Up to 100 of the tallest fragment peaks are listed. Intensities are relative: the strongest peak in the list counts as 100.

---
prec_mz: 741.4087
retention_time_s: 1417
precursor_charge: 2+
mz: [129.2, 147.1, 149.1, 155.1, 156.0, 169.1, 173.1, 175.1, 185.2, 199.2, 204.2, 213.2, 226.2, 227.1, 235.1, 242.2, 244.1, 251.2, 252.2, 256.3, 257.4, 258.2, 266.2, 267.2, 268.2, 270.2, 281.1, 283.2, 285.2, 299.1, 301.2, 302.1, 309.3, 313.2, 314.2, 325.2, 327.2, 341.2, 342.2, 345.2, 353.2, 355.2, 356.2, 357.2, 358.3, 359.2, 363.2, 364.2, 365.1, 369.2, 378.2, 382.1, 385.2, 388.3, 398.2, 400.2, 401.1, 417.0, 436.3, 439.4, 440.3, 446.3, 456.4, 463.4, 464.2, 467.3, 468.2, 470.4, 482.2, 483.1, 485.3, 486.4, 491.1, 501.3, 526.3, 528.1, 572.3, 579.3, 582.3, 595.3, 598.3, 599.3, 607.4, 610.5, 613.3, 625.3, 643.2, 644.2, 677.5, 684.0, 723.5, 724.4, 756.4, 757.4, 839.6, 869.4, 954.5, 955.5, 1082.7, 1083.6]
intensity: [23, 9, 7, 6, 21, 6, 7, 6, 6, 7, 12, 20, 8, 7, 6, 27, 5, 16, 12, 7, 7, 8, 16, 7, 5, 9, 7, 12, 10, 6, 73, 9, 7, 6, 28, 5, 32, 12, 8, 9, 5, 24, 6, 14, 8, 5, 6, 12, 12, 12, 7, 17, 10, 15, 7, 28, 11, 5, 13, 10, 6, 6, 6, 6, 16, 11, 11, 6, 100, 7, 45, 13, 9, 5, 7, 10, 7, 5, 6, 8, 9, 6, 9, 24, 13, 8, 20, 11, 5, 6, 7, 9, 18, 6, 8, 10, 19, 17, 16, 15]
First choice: DFHKDILKPSPGK - high
Mass error: -0.7 ppm | Share of listed intensity explained: 35% | Cleavages seen: 12 of 12 | Protein match: Sodium- and chloride-dependent taurine transporter (SLC6A6, P31641) | Taxon: Homo sapiens | Precursor neutral mass: 1480.803 Da | Order not shown by the fragments: none
Marked peaks:
129.2 → y1-H2O
147.1 → y1
204.2 → y2
235.1 → a2
283.2 → y3-H2O
301.2 → y3
382.1 → b3-H2O
388.3 → y4
400.2 → b3
401.1 → b3 isotope
467.3 → y5-H2O
485.3 → y5
486.4 → y5 isotope
528.1 → b4
610.5 → y11 2+
613.3 → y6
625.3 → b5-H2O
643.2 → b5
644.2 → b5 isotope
684.0 → y12 2+
756.4 → b6
757.4 → b6 isotope
839.6 → y8
869.4 → b7
954.5 → y9
1082.7 → y10

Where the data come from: The origin of the sample is Homo sapiens. Sample details: run type: fraction series; strain: HCCLM3; material: cultured cells; health: hepatocellular carcinoma; medium: DMEM with 10% fetal bovine serum; extract: whole-cell lysate tryptic peptides, high-pH reversed-phase fractionated; fraction: 4. enzyme=trypsin. Which instrument and fragmentation? Q Exactive HF and HCD. Fragment m/z values are accurate only to about 0.5.